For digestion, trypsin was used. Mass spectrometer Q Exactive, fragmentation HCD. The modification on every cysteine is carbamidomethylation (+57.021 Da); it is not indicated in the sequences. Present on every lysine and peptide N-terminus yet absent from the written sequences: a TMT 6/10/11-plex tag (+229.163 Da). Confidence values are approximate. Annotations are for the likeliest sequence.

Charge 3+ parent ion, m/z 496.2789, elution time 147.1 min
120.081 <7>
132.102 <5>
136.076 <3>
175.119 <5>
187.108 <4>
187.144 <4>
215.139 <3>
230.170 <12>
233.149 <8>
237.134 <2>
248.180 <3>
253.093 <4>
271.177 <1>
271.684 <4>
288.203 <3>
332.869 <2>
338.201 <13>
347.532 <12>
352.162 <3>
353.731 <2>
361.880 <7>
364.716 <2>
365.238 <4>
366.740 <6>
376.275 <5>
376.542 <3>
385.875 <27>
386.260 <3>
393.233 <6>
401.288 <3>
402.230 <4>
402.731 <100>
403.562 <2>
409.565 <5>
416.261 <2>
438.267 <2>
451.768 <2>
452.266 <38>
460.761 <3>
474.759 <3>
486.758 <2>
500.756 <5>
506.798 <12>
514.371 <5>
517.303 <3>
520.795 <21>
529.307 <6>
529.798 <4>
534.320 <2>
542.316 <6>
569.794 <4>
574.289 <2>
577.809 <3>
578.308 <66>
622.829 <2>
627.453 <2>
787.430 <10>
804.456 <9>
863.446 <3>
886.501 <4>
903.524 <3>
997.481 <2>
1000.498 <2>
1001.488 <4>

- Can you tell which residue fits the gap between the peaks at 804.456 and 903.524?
  For a gap of 99.068, the match is valine (V), with residue mass 99.068.

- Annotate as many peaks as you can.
  132.102 [y1] | 233.149 [y2] | 386.260 [b2] | 271.684 [b3^2] | 804.456 [b5] | 402.731 [b5^2] | 903.524 [b6] | 452.266 [b6^2] | 520.795 [b7^2] | 578.308 [b8^2] | 215.139 [y2-H2O] | 787.430 [b5-NH3] | 886.501 [b6-NH3] | 569.794 [b8-NH3^2] | 514.371 [a3] | 237.134 [int(VH)] | 253.093 [int(HD)] | 352.162 [int(DVH)] | 120.081 [imm(F)] | 230.170 [cleaved tag]

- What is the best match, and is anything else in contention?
  GVRFDVHDVTL [almost certain, 99%]

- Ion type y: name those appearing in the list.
  y1 and y2.

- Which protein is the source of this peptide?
  Elongation factor 2 (EEF2, P13639), residues 699 to 709.

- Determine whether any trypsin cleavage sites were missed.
  The count is 1, after R3.

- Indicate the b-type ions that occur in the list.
  b2, b3, b5, b6, b7 and b8.